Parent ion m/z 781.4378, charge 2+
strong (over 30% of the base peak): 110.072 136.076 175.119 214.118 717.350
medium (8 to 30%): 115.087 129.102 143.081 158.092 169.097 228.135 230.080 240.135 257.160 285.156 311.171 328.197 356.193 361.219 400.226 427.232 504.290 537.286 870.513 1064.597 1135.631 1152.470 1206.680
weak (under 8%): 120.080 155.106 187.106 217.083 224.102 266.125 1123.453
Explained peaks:
y1 +R: 175.12
y8: 870.51
y9++ +H: 504.29
y10 +G: 1064.60
y11 +A: 1135.63
y12 +A: 1206.68
b2 +AA: 143.08
b3 +A: 214.12
b4 +A: 285.16
b5 +A: 356.19
b6 +A: 427.23
y1-NH3: 158.09
a2: 115.09
a4: 257.16
a5: 328.20
internal-VQ: 228.14
internal-AGH: 266.13
Imm-H: 110.07
Candidate: AAAAAAAGHGAVVQLQR
Posterior probability: 99%
Calculated mass: 1560.8485 Da
Intensity explained: 57%
Cleavages seen: 9 of 16
From protein: 5-methyltetrahydropteroyltriglutamate--homocysteine S-methyltransferase (CHLRE_03g180750v5, A8JH37)
Protein positions: 391-407
Taxon: Chlamydomonas reinhardtii
Order not fixed by the main ion series: G10-Q16

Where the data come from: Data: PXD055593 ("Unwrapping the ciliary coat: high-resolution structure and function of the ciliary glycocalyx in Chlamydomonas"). The sample was sourced from Chlamydomonas reinhardtii. Sample details: strain: M32; genotype: wild type; material: isolated cilia. Protease for the digest: trypsin. Acquisition: HCD on Q Exactive HF.